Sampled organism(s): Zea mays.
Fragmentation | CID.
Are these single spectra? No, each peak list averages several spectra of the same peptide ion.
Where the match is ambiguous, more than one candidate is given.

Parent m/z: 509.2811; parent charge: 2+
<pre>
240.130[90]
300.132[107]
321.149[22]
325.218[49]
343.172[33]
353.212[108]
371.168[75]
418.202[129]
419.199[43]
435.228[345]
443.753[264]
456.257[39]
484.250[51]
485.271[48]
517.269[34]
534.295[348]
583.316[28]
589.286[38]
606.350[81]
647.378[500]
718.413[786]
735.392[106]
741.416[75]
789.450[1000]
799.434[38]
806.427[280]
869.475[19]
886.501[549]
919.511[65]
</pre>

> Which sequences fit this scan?
MPAALVPYR, very strong, 99%

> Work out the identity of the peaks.
- PAA internal, 240.13
- b3, 300.13
- y2-NH3, 321.15
- a4, 343.17
- PAAL internal, 353.21
- b4, 371.17
- y3-NH3, 418.20
- y3-NH3 isotope, 419.20
- y3, 435.23
- y8²⁺, 443.75
- a5, 456.26
- b5, 484.25
- y4-NH3, 517.27
- y4, 534.30
- b6, 583.32
- y5, 647.38
- y6, 718.41
- y7, 789.45
- y8-NH3, 869.48
- y8, 886.50

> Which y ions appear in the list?
y3, y4, y5, y6, y7 and y8.

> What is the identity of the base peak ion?
Identity of m/z 789.450: y7 - the last 7 residues (AALVPYR), charge 1+.

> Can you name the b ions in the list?
b3, b4, b5 and b6.

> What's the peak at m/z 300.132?
It is b3 at m/z 300.132: the first 3 residues (MPA), charge 1+.